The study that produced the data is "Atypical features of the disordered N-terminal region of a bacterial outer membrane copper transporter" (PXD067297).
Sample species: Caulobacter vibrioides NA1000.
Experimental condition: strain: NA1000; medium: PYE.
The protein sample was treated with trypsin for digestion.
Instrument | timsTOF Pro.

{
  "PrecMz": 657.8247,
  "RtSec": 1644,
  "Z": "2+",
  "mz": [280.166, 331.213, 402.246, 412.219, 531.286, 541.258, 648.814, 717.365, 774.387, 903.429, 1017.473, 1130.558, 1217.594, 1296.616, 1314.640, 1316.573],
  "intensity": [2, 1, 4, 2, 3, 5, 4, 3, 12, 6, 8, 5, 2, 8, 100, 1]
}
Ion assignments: b3-H2O 280.166 | y3 331.213 | y4 402.246 | b4 412.219 | y5 531.286 | b5 541.258 | precursor-H2O²⁺ 648.814 | y6 717.365 | y7 774.387 | y8 903.429 | y9 1017.473 | y10 1130.558 | y11 1217.594 | precursor 1314.640
Peptide call: PSINEGWEAGVR
Estimated confidence: 99%
Modifications: none
Theoretical neutral mass: 1313.6364 Da
Explained intensity: 95%
Bonds covered: 9 of 11
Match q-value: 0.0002
Source protein: TonB-dependent receptor (CCNA_01859, A0A0H3C8C8)
Stretches of unproven order: G10-R12